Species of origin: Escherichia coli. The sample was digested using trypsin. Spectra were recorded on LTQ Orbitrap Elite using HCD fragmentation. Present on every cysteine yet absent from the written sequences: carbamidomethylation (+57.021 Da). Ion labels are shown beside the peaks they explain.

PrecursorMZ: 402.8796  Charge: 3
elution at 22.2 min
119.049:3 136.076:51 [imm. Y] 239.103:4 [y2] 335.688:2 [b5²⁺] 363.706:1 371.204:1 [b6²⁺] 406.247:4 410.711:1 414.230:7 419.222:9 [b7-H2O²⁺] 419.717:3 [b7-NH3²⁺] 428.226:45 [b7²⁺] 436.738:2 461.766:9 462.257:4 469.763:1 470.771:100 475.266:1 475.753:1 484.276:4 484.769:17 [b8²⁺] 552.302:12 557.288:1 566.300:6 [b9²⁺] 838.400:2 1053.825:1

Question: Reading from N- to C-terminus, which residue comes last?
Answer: Glycine, symbol G.

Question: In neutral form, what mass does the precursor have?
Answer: The neutral mass is 1205.617 Da, from (m/z − 1.00728) × 3.

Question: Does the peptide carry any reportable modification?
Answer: No modifications to list.

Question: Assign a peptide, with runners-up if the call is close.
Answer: {"ELRDRANIYG": 0.99}

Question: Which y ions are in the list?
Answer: y2.